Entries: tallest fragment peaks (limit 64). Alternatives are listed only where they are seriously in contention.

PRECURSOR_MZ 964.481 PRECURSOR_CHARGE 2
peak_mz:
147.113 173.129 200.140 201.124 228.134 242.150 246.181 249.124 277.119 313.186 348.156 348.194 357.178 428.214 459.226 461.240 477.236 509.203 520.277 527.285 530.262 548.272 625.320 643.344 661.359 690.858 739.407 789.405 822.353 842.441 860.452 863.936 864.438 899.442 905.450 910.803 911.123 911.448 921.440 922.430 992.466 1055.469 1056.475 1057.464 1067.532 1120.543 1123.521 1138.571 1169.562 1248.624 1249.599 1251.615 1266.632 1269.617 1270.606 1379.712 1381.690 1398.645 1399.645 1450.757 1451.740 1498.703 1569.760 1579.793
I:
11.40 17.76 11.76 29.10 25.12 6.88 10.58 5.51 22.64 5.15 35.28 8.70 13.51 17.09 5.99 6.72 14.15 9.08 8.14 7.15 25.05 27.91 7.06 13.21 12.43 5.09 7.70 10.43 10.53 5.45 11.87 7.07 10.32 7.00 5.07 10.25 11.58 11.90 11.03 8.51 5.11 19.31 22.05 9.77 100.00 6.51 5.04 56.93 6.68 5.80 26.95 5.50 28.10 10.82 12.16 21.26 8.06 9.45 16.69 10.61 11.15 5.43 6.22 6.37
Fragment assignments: y_9 = 1067.532 | y_10 = 1138.571 | FEA internal = 348.156 | b_2 = 201.124 | y_11 = 1266.632 | b_5 = 548.272 | y_11-NH3 = 1249.599 | NL internal = 228.134 | b_5-H2O = 530.262 | FE internal = 277.119 | y_12 = 1379.712 | a_2 = 173.129 | b_4 = 477.236 | ENL internal = 357.178 | b_6-H2O = 643.344 | b_6 = 661.359 | b_8 = 860.452 | NL-CO internal = 200.140 | y_1 = 147.113 | y_13 = 1450.757 | y_2 = 246.181 | y_15++ isotope = 864.438 | b_3 = 348.194 | a_5 = 520.277 | y_6 = 739.407 | y_15++ = 863.936 | y_7 = 899.442 | LQ internal = 242.150 | FEAL internal = 461.240 | y_14 = 1579.793 | b_4-H2O = 459.226 | y_11-H2O = 1248.624 | FE-CO internal = 249.124 | b_8-H2O = 842.441 | ALQ internal = 313.186
Rank 1: TVFEALQAPAC(cam)HENLVK via the M+1 peak
Estimated confidence: 90%
Not ruled out: none found
Modified residues: carbamidomethylation on C11
Elemental formula: C85H135N23O26S
Monoisotopic mass: 1925.9669 Da
Intensity explained: 69%
Protein: AP-2 complex subunit alpha-2 (Ap2a2, P17427)
Location: 481-497
Protein's organism: Mus musculus
Measured neutral mass: 1926.947 Da (M+1 peak)
Stretches of unproven order: T1-V2, P9-A10, H12-L15

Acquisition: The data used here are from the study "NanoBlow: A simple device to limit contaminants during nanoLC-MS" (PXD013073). Organism of origin: Mus musculus. Experimental condition: material: brain tryptic digest; dose: 100 ng peptide injected. The proteins underwent trypsin digestion. Acquisition: HCD on Q Exactive.